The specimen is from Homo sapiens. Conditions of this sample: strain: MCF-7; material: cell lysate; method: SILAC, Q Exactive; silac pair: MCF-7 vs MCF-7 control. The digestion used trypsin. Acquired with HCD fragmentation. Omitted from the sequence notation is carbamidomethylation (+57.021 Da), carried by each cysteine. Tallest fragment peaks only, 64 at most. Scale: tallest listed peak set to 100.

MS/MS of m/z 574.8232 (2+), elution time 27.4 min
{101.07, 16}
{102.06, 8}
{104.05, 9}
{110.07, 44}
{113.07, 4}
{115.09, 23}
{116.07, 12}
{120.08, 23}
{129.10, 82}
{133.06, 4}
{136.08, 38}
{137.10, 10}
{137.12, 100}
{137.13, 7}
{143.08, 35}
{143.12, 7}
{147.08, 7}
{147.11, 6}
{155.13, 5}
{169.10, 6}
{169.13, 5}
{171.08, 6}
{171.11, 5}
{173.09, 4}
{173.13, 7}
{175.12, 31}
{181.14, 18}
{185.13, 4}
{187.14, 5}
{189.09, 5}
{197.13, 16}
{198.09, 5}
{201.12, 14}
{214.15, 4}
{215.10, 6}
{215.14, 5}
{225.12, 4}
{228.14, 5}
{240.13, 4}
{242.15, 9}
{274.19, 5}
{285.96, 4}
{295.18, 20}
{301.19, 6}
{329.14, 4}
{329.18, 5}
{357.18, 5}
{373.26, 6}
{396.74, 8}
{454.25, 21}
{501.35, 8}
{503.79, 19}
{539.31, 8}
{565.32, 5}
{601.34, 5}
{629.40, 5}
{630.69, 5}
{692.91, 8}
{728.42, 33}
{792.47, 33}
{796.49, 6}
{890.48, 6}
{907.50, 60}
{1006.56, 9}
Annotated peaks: 175.12: y1; 274.19: y2; 373.26: y3; 501.35: y4; 629.40: y5; 792.47: y6; 396.74: y6^2+; 907.50: y7; 454.25: y7^2+; 1006.56: y8; 503.79: y8^2+; 539.31: y9^2+; 143.08: b2; 242.15: b3; 357.18: b4; 115.09: a2; 214.15: a3; 329.18: a4; 101.07: imm Q; 136.08: imm Y
ID: AAVDYQKVVR (very strong)
PTMs: none
Molecular formula: C51H85N15O15
Theoretical neutral mass: 1147.6350 Da
Precursor error: -2.7 ppm
Share of listed intensity explained: 39%
From protein: S-adenosylmethionine synthase isoform type-2 (MAT2A, P31153)
Taxon: Homo sapiens
Precursor neutral mass: 1147.632 Da